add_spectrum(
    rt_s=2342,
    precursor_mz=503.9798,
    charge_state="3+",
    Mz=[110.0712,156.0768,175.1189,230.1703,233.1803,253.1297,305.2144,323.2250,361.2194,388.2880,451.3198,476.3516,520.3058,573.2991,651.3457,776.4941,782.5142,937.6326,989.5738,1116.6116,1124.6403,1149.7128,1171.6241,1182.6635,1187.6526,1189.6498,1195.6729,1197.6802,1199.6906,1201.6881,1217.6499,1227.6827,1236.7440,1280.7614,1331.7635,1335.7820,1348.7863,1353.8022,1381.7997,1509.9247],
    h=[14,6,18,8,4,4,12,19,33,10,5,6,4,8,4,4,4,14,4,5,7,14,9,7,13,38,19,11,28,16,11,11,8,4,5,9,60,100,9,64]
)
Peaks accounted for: y1 at 175.1189, y3 at 361.2194, y5 at 573.2991, b3 at 937.6326, b5 at 1149.7128, b6 at 1236.7440, prec at 1509.9247, cleaved tag at 305.2144
Candidate: (tmtpro)-SLK(tmtpro)PDSVR - good
Modified residues: a TMTpro tag on the N-terminus and a TMTpro tag on K3
Calculated monoisotopic mass: 1508.9172 Da
Intensity explained: 27%
Bond coverage: 4 of 7
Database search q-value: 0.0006
From protein: Aflatoxin B1 aldehyde reductase member 2 (Akr7a2, Q8CG45)
Residues: 121-128
Species: Rattus norvegicus
Measured neutral mass: 1508.918 Da
Order not fixed by the main ion series: S1-K3, P4-D5

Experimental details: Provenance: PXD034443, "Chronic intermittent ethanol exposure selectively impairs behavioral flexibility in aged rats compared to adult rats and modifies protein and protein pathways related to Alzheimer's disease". The sample derives from Rattus norvegicus. The peptides come from proteins digested with trypsin. Mass spectrometer used: Q Exactive HF.